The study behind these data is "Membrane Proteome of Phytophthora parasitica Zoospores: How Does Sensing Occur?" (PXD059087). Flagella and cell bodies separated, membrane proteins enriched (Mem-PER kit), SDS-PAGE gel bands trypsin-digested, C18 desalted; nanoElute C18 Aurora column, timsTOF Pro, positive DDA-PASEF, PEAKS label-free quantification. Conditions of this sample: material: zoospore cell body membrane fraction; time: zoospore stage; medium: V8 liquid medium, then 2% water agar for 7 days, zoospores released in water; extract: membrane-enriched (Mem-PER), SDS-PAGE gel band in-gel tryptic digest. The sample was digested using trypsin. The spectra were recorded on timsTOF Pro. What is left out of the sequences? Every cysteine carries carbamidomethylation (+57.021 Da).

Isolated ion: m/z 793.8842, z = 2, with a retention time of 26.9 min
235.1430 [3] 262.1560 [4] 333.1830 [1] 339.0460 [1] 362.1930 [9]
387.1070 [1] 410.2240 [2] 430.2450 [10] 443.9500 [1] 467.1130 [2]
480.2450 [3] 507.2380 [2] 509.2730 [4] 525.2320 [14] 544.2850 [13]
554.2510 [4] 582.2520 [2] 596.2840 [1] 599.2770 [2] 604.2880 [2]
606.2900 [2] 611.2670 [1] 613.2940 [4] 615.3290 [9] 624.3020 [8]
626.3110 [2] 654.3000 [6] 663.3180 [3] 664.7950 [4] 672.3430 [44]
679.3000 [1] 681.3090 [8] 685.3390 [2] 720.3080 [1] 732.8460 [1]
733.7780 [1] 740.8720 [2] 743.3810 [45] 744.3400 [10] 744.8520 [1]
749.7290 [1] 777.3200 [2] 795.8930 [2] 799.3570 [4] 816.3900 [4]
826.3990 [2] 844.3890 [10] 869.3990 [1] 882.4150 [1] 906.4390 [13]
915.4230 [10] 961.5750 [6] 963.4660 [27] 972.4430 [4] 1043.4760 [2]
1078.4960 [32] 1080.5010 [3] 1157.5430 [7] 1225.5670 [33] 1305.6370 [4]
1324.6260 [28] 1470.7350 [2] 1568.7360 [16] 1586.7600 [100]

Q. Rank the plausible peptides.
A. VYVFDGYAGANPASR (near certain)

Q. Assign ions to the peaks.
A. p 1586.7600, y8 743.3810, y7 672.3430, y12 1225.5670, y11 1078.4960, y13 1324.6260, y10 963.4660, int. YVFD 525.2320, y9 906.4390, y5 544.2850, b7 844.3890, b8 915.4230, y14^2 744.3400, y4 430.2450, y6 615.3290, b5 624.3020, b11 1157.5430, y13-NH3^2 654.3000, b4 509.2730, a7 816.3900, y12^2 613.2940, b9 972.4430, y2 262.1560, a2 235.1430, b6-H2O 663.3180, b5-H2O 606.2900, b10 1043.4760, y12-H2O^2 604.2880, y3 333.1830

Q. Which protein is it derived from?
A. phosphoenolpyruvate carboxykinase (ATP) (L917_10114, W2L1P9), residues 143 to 157 (other genes whose proteins hold it: 1).

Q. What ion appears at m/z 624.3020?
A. m/z: 624.3020 | Ion: b5 | Description: the first 5 residues (VYVFD), charge 1+

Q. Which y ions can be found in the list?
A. y2, y3, y4, y5, y6, y7, y8, y9, y10, y11, y12, y13 and y14.